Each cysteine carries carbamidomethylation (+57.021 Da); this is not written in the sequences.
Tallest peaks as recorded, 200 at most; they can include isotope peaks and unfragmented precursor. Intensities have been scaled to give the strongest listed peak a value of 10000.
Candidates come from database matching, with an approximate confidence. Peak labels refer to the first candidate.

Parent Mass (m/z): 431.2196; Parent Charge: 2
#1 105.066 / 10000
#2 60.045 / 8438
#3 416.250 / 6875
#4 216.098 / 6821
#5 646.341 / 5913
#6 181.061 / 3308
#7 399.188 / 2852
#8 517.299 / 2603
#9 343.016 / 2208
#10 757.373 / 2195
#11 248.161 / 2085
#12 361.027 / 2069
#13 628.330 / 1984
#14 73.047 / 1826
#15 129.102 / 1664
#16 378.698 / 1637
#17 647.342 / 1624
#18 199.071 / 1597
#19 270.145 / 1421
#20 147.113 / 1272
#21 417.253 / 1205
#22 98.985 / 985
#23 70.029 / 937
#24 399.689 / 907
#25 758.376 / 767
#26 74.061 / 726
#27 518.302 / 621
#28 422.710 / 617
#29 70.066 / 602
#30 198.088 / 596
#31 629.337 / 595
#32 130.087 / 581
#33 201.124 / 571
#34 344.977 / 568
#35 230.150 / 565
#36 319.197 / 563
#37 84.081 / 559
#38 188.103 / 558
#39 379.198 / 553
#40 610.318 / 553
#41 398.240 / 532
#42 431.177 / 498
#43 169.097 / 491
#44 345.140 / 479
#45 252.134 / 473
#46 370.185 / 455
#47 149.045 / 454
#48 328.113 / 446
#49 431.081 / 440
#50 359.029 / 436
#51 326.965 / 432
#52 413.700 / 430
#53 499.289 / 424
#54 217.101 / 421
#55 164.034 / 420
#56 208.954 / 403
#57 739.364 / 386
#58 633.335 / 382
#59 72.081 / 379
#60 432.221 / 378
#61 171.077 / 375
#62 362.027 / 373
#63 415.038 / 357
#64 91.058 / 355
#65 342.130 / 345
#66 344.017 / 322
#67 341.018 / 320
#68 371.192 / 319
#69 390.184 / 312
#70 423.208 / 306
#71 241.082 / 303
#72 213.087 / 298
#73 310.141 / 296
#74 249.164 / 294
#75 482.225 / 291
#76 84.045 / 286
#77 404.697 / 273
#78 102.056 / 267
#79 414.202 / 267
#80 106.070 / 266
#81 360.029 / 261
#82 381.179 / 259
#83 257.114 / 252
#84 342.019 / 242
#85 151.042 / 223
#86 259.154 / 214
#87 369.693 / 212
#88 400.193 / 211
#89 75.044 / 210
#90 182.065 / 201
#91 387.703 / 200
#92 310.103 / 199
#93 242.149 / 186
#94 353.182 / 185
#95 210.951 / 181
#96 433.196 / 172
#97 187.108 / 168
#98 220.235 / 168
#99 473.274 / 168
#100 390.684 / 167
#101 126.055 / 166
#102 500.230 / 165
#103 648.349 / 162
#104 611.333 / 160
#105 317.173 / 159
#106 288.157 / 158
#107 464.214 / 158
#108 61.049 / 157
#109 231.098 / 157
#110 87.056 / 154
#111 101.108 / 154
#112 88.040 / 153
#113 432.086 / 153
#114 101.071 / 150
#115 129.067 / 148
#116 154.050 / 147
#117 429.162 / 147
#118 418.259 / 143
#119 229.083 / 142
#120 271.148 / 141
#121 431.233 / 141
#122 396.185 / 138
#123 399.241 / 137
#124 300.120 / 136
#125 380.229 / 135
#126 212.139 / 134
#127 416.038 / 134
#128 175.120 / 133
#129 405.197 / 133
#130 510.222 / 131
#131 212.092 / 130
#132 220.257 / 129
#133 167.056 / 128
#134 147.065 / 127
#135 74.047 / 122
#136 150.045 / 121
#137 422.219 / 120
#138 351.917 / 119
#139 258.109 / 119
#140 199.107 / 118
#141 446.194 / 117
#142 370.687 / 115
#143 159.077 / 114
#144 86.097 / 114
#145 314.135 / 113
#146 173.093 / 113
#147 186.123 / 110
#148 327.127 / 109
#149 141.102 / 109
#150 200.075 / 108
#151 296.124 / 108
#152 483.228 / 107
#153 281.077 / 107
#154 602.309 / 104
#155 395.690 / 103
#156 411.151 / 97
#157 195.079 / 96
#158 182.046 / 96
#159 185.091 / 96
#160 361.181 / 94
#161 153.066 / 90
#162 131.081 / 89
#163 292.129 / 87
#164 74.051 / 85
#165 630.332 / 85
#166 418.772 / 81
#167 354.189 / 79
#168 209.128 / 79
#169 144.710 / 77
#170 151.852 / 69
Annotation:
147.113 y1
248.161 y2
319.197 y3
416.250 y4
517.299 y5
259.154 y5++
646.341 y6
387.703 y7++
216.098 b2
345.140 b3
129.102 y1-H2O
130.087 y1-NH3
230.150 y2-H2O
398.240 y4-H2O
499.289 y5-H2O
628.330 y6-H2O
757.373 y7-NH3
378.698 y7-H2O++
198.088 b2-H2O
199.071 b2-NH3
327.127 b3-H2O
328.113 b3-NH3
429.162 b4-NH3
60.045 a1
188.103 a2
422.219 precursor-H2O++
422.710 precursor-NH3++
141.102 internal PA-CO
169.097 internal PA
173.093 internal AT
199.107 internal TP
213.087 internal ET-H2O
231.098 internal ET
252.134 internal TPA-H2O
258.109 internal QE
270.145 internal TPA
371.192 internal TPAT
399.188 internal ETPA
70.066 immonium P
74.061 immonium T
84.045 immonium E-H2O
84.081 immonium K-NH3
101.071 immonium Q
101.108 immonium K
102.056 immonium E
61.049 a1 13C
200.075 b2-NH3 13C
217.101 b2 13C
249.164 y2 13C
271.148 internal TPA 13C
379.198 y7-H2O++ 13C
399.241 y4-H2O 13C
400.193 internal ETPA 13C
417.253 y4 13C
418.259 y4 13C2
423.208 precursor-NH3++ 13C
518.302 y5 13C
629.337 y6-H2O 13C
647.342 y6 13C
648.349 y6 13C2
758.376 y7-NH3 13C
First choice: SQETPATK
Posterior probability: 99%
Elemental formula: C35H60N10O15 | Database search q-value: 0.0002 | Species: Homo sapiens | Precursor neutral mass: 860.425 Da | Residues whose order the peaks leave open: none

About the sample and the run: Sample organism: Homo sapiens. Proteolysis: trypsin. Instrument and fragmentation method: Q Exactive HF, HCD.